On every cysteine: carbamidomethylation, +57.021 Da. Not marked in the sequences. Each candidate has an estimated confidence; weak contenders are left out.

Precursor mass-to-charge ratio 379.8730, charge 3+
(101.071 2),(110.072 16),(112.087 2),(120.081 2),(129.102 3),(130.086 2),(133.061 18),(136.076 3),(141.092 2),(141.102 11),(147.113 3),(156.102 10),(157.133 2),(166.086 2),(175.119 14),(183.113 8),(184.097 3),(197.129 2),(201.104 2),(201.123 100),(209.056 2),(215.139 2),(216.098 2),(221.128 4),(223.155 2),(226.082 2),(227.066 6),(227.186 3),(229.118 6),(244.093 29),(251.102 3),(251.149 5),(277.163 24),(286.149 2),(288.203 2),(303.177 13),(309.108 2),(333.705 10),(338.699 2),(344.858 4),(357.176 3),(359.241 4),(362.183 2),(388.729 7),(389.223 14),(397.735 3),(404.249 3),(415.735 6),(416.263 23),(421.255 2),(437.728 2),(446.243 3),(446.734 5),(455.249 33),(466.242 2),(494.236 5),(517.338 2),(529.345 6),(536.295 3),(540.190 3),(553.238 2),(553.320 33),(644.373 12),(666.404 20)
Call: DIDQLHIQR 0.99
Modifications: none; Molecular formula: C48H80N16O16; Theoretical neutral mass: 1136.5938 Da; Intensity explained: 70%; Cleavages seen: 7 of 8; Source protein: Uncharacterized protein (AXG93_4751s1330, A0A176VHF4); Residues: 857-865; Order not shown by the fragments: D1-I2
Peak annotations: a2+ = 201.123; y4+ = 553.320; y7++ = 455.249; internal DQ = 244.093; y4++ = 277.163; y3+ = 416.263; y5+ = 666.404; immonium H = 110.072; y6-NH3++ = 389.223; y1+ = 175.119; y2+ = 303.177; y5++ = 333.705; b2+ = 229.118; internal DQLH = 494.236; internal LH = 251.149; y7-NH3++ = 446.734; internal IDQ = 357.176; y6++ = 397.735; y7-H2O++ = 446.243; y4-NH3+ = 536.295; internal LH-CO = 223.155; y2-NH3+ = 286.149; internal DQ-CO = 216.098; immonium R-NH3 = 112.087; immonium Q = 101.071

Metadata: Sampled organism(s): Marchantia polymorpha. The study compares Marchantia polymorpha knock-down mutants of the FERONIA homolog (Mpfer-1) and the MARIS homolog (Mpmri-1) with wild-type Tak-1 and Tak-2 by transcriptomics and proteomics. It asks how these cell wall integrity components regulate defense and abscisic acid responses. Experimental condition: run type: fraction series; material: thallus with rhizoids; pooled conditions: Tak-1, Tak-2, Mpfer-1, Mpmri-1; extract: strong cation exchange fractionation; fraction: SCX fraction 6. Digested with trypsin. The instrument in this experiment was Q Exactive Plus; ions were fragmented by HCD.